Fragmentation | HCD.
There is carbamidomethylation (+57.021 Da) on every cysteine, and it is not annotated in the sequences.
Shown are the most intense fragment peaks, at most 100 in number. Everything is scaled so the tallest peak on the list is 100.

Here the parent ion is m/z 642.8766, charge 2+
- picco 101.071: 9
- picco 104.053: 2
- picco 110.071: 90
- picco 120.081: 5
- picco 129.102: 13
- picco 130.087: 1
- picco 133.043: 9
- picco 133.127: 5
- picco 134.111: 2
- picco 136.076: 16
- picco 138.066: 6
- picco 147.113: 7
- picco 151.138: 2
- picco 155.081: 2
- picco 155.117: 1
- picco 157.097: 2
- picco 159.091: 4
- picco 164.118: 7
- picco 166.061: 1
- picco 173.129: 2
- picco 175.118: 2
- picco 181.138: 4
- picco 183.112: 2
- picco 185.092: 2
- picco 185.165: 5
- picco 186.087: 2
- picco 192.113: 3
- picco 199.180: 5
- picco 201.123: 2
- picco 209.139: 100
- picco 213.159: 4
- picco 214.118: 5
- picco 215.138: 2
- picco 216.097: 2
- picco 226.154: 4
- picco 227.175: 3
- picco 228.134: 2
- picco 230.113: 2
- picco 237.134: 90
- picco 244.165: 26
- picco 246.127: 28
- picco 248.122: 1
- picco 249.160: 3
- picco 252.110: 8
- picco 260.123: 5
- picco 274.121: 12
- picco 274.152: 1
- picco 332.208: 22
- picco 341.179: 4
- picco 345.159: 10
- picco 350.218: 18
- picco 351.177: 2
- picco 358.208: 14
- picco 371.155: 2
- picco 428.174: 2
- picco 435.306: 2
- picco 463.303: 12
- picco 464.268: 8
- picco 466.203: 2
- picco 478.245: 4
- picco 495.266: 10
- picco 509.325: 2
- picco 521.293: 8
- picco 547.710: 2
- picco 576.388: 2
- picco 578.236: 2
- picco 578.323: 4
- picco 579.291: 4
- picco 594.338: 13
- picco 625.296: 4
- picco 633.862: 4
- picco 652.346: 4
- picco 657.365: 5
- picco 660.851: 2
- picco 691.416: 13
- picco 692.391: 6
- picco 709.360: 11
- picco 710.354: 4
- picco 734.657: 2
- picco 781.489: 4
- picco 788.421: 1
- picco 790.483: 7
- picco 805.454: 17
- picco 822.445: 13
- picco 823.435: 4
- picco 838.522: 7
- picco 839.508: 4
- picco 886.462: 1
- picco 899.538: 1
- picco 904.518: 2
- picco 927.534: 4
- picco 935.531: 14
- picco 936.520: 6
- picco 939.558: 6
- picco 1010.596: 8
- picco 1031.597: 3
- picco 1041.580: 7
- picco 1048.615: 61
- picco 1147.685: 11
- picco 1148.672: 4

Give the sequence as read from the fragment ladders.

Converting the precursor at m/z 642.8766 (2+) to neutral mass gives 1283.739 Da.

Reading from the C-terminal end, the y series starts at water plus a proton (19.018):
y1 147.113: +128.095 = K
y2 244.165: +97.052 = P
y3 358.208: +114.043 = N
y4 495.266: +137.058 = H
y5 594.338: +99.072 = V
y6 709.360: +115.022 = D
y7 822.445: +113.085 = L/I
y8 935.531: +113.086 = L/I
y9 1048.615: +113.084 = L/I
y10 1147.685: +99.070 = V
Beyond the last y ion, up to the whole peptide (MH+): 137.06 = H

b ladder (N-terminus first), start = proton (1.007):
b2 237.134: +236.127 = possibly H + V
b3 350.218: +113.084 = L/I
b4 463.303: +113.085 = L/I
b5 576.388: +113.085 = L/I
b6 691.416: +115.028 = D
b7 790.483: +99.067 = V
b8 927.534: +137.051 = H
b9 1041.580: +114.046 = N
From the last b ion to the whole peptide (MH+, less water): 225.16 = possibly K + P

The match is HVLLIDVHNPK (calculated mass 1283.735 Da). The steps do not tell L from I, so the letters chosen there are not shown by the ladders.

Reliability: 0.99
Fragment assignments: y1 = 147.113, y2 = 244.165, y3 = 358.208, y4 = 495.266, y5 = 594.338, y6 = 709.360, y7 = 822.445, y8 = 935.531, y9 = 1048.615, y10 = 1147.685, b2 = 237.134, b3 = 350.218, b4 = 463.303, b5 = 576.388, b6 = 691.416, b7 = 790.483, b8 = 927.534, b8²⁺ = 464.268, b9 = 1041.580, b9²⁺ = 521.293, y1-H2O = 129.102, y1-NH3 = 130.087, y2-H2O = 226.154, y3-NH3 = 341.179, y4-NH3 = 478.245, y9-NH3 = 1031.597, b3-H2O = 332.208, a2 = 209.139, a4 = 435.306, precursor-H2O²⁺ = 633.862, VL-CO internal = 185.165, LL-CO internal = 199.180, VL internal = 213.159, LL internal = 227.175, HN internal = 252.110, VHN internal = 351.177, DVHN internal = 466.203, immonium H = 110.071